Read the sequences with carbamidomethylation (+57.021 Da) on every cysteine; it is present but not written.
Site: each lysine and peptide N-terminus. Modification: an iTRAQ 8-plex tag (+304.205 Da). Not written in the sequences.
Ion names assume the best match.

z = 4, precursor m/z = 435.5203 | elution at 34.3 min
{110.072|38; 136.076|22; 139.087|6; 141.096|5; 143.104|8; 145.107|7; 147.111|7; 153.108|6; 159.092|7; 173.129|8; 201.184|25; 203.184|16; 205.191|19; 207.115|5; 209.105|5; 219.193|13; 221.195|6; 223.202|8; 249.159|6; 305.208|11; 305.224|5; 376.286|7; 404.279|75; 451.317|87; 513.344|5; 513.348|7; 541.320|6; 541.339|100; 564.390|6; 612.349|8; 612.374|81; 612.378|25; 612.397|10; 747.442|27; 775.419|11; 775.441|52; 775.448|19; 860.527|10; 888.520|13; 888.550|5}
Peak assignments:
y1	451.317
b1	404.279
b2	541.339
b3	612.378
b4	775.441
b5	888.520
a1	376.286
a2	513.344
a4	747.442
a5	860.527
internal-HA	209.105
H immonium	110.072
Y immonium	136.076
Rank 1: VHAYIISSLK
Probability: 99%
Mods: only the fixed ones | Calculated mass: 1738.0603 Da | Precursor error: -4.7 ppm | Bond coverage: 6 of 9 | Observed mass: 1738.052 Da

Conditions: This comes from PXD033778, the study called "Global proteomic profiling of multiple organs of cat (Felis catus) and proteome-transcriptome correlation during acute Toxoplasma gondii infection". The material is from Felis catus. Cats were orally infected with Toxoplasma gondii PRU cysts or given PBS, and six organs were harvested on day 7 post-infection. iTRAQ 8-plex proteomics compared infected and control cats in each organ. Recorded for this sample: time: 7 days post-infection. The proteins had been digested by trypsin. Analysis was carried out on TripleTOF 5600.